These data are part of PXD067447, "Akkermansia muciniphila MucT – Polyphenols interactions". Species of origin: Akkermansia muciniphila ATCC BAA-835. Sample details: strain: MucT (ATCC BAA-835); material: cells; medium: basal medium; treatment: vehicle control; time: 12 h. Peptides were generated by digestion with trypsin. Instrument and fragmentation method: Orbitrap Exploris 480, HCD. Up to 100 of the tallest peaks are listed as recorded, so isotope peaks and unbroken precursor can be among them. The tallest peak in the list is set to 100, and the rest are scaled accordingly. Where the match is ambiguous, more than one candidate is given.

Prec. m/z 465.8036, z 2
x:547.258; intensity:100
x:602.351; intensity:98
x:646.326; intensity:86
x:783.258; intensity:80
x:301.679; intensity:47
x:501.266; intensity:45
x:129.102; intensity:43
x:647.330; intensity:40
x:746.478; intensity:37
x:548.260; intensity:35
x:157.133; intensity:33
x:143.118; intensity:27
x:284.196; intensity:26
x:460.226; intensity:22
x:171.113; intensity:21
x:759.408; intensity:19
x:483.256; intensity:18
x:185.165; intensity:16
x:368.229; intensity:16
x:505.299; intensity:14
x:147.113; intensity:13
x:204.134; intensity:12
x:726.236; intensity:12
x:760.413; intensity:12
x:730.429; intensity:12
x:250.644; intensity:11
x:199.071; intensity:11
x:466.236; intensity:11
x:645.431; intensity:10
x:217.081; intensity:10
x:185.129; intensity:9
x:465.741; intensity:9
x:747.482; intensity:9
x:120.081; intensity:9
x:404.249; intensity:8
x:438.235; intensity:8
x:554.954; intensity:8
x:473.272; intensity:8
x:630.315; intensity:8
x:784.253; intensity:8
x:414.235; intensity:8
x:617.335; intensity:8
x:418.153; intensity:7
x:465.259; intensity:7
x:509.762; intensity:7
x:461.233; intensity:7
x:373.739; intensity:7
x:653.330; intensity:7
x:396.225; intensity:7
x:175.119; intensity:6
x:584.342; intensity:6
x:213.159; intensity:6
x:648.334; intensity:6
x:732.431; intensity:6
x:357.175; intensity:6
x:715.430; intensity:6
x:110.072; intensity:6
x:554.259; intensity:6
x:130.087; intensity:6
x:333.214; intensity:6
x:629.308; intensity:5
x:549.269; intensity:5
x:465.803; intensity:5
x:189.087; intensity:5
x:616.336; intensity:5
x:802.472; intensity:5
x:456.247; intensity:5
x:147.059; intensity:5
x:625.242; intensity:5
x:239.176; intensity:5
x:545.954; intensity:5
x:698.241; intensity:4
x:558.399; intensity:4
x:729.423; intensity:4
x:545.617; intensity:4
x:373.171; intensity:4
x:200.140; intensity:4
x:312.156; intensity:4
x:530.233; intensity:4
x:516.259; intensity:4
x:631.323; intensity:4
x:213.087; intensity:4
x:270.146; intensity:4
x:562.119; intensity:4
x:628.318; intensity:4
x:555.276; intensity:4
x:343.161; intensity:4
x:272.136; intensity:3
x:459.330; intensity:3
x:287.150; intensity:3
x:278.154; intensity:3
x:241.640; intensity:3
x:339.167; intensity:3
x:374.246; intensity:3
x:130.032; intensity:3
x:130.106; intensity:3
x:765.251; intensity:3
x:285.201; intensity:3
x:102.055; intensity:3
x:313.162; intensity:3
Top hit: AITSVLAKK
Match confidence: 75%
Next best: none
Measured neutral mass: 929.593 Da
What each peak is: 129.102 is y1-18 | 746.478 is y7 | 157.133 is a2 | 147.113 is y1 | 645.431 is y6 | 185.129 is b2 | 747.482 is y7 isotope | 373.739 is y7^2 | 130.087 is y1-17 | 465.803 is precursor^2 | 558.399 is y5 | 459.330 is y4 | 130.106 is y1-18 isotope